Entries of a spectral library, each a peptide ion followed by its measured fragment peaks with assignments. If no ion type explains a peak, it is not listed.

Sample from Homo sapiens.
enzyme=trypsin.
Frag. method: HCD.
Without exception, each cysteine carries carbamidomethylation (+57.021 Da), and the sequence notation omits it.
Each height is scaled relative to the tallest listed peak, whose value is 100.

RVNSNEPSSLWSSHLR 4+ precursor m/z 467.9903
102.0555;36.2% <immonium E>,
110.0718;31.6% <immonium H>,
112.0873;10.5% <immonium R-17>,
157.0973;12.8% <PS-28 internal>,
159.0920;28.1% <immonium W>,
175.1192;39.2% <y1>,
177.1025;41.8% <b3-17(2+)>,
185.0923;12.5% <PS internal>,
227.1029;18.9% <EP internal>,
254.1136;15.0% <PSS-18 internal>,
256.1771;13.1% <b2>,
272.1242;11.6% <PSS internal>,
288.2032;21.1% <y2>,
350.6716;13.5% <b6(2+)>,
370.2195;35.9% <b3>,
384.6929;16.3% <y6-17(2+)>,
390.5401;25.6% <y10(3+)>,
393.2063;29.8% <y6(2+)>,
425.2610;11.2% <y3>,
439.2415;10.8% <b4-18>,
449.7481;10.5% <y7(2+)>,
457.2524;25.4% <b4>,
512.2943;22.4% <y4>,
536.7809;27.5% <y9(2+)>,
543.2986;11.1% <a5>,
571.2953;100.0% <b5>,
585.3074;83.3% <y10(2+)>,
599.3271;79.4% <y5>,
672.3428;20.0% <a6>,
683.3110;20.8% <b6-17>,
700.3381;46.7% <b6>,
785.4060;75.7% <y6>,
898.4902;16.5% <y7>,
985.5224;19.8% <y8>,
1072.5551;24.3% <y9>
How sure: confident